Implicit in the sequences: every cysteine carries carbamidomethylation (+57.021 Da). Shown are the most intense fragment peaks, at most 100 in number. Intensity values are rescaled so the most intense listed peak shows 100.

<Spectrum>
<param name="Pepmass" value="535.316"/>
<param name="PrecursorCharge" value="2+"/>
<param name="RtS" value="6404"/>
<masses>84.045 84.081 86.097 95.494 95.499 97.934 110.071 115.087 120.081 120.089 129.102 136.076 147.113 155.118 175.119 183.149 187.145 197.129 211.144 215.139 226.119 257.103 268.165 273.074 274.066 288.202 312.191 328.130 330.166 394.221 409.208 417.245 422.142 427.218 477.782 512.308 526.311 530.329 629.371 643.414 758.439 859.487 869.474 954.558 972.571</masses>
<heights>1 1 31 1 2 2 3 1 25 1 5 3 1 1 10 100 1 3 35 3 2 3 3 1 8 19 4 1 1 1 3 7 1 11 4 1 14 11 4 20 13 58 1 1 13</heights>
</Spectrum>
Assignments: 175.119 y(1) +R; 288.202 y(2) +L; 417.245 y(3) +E; 530.329 y(4) +L; 643.414 y(5) +I; 758.439 y(6) +D; 859.487 y(7) +T; 972.571 y(8) +L; 211.144 b(2) +PL; 312.191 b(3) +T; 427.218 b(4) +D; 954.558 y(8)-18; 477.782 y(8)-18^2; 409.208 b(4)-18; 183.149 a(2); 526.311 precursor-18^2; 187.145 LT-28 internal; 197.129 LT-18 internal; 215.139 LT internal; 330.166 LTD internal; 84.045 immonium E-18; 86.097 immonium L/I
Top candidate: PLTDILELR [99%]
Modifications: none
Formula: C48H84N12O15
Monoisotopic mass: 1068.6179 Da
Intensity explained: 83%
Observed mass: 1068.617 Da

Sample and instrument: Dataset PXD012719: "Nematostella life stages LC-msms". The sample under study is from Nematostella vectensis. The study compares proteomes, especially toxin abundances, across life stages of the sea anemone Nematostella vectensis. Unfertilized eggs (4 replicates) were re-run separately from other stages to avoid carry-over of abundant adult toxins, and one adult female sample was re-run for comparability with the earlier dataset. Digestion of the proteins employed trypsin. Mass spectrometer: Q Exactive. Fragmentation method: HCD.